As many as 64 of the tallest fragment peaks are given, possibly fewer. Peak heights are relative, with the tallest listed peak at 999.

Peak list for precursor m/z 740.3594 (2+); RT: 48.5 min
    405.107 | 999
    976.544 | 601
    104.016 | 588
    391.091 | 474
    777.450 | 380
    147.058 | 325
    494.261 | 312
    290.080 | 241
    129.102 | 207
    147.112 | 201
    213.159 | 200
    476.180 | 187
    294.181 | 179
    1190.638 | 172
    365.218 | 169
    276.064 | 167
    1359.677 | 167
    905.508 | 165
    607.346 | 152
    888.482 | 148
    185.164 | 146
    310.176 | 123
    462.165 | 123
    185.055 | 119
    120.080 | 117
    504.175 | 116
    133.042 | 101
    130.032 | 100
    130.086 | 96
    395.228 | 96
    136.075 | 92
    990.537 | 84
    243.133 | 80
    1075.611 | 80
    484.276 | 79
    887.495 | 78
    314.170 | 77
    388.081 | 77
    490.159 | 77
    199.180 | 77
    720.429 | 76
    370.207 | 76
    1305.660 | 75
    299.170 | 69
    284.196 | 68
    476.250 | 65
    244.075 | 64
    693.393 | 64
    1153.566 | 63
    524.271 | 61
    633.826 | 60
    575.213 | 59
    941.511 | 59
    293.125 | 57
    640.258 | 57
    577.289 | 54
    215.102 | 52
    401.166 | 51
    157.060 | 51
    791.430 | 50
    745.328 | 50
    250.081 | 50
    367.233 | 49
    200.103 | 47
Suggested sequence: C[+71.0371]DDVAQGLIEAFK
Match probability: 90%
Error: -2.2 ppm | Share of listed intensity explained: 61% | Cleavages seen: 12 of 12 | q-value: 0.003 | Protein match: Succinate--CoA ligase [ADP-forming] subunit beta (sucC, A0A1P8JJ18) | Measured neutral mass: 1478.704 Da
Assignments:
    405.107 | 999 b3
    976.544 | 601 y9
    104.016 | 588 none
    391.091 | 474 none
    777.450 | 380 y7
    147.058 | 325 a1
    494.261 | 312 y4
    290.080 | 241 b2
    129.102 | 207 y1-18
    147.112 | 201 y1
    213.159 | 200 none
    476.180 | 187 a4
    294.181 | 179 y2
    1190.638 | 172 y11
    365.218 | 169 y3
    276.064 | 167 none
    1359.677 | 167 none
    905.508 | 165 y8
    607.346 | 152 y5
    888.482 | 148 y8-17
    185.164 | 146 none
    310.176 | 123 none
    462.165 | 123 none
    185.055 | 119 none
    120.080 | 117 imm. F
    504.175 | 116 b4
    133.042 | 101 none
    130.032 | 100 none
    130.086 | 96 y1-17
    395.228 | 96 none
    136.075 | 92 none
    990.537 | 84 none
    243.133 | 80 internal IE
    1075.611 | 80 y10
    484.276 | 79 none
    887.495 | 78 y8-18
    314.170 | 77 internal IEA
    388.081 | 77 none
    490.159 | 77 none
    199.180 | 77 none
    720.429 | 76 y6
    370.207 | 76 internal AQGL
    1305.660 | 75 y12
    299.170 | 69 internal VAQ
    284.196 | 68 internal GLI
    476.250 | 65 y4-18
    244.075 | 64 none
    693.393 | 64 none
    1153.566 | 63 none
    524.271 | 61 none
    633.826 | 60 none
    575.213 | 59 b5
    941.511 | 59 none
    293.125 | 57 none
    640.258 | 57 none
    577.289 | 54 none
    215.102 | 52 internal DV
    401.166 | 51 internal DDVA
    157.060 | 51 none
    791.430 | 50 none
    745.328 | 50 none
    250.081 | 50 none
    367.233 | 49 none
    200.103 | 47 internal AQ

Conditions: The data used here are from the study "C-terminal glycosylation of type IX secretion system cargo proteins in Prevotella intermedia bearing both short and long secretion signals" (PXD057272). Sample species: Prevotella intermedia ATCC 25611 = DSM 20706. Sample details: strain: ATCC 25611; medium: brain-heart infusion and tryptic soy broth with hemin, vitamin K and cysteine; time: 24 h growth. The protease here was trypsin. Data acquired on Orbitrap Fusion Lumos.